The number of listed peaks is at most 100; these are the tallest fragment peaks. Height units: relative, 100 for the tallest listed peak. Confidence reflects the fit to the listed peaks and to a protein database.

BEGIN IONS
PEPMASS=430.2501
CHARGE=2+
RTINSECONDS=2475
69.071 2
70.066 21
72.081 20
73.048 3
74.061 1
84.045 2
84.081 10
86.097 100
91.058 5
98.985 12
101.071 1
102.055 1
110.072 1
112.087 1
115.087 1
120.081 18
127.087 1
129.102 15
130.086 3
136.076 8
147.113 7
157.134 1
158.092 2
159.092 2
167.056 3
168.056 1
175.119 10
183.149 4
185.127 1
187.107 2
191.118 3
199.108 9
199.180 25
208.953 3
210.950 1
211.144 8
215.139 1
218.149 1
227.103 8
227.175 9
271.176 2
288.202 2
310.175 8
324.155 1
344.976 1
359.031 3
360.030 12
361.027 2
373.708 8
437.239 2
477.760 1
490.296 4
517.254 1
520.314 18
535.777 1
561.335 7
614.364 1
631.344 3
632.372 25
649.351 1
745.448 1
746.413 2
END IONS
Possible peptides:
  IPEPLYK, 99%
Modifications: none
Elemental formula: C42H66N8O11
Monoisotopic mass: 858.4851 Da
Precursor error: +0.6 ppm
Matched intensity: 55%
Bonds covered: 6 of 6
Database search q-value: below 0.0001
From protein: Uncharacterized protein (DPMN_035119, A0A9D4RKM5)
Protein positions: 19-25
Protein's organism: Dreissena polymorpha
Stretches of unproven order: none
Explained peaks: y1 (147.113), y2 (310.175), y4 (520.314), y5 (649.351), y6 (746.413), y6²⁺ (373.708), b2 (211.144), b4 (437.239), y1-H2O (129.102), y1-NH3 (130.086), y5-H2O (631.344), a2 (183.149), internal PE-CO (199.108), internal PE (227.103), internal PEP (324.155), Imm-P (70.066), Imm-E-H2O (84.045), Imm-K-NH3 (84.081), Imm-L/I (86.097), Imm-E (102.055), Imm-Y (136.076)

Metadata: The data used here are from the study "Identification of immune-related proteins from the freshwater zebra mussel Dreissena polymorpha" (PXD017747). This one is from Dreissena polymorpha. The digesting enzyme was trypsin. For these measurements the instrument was Q Exactive HF.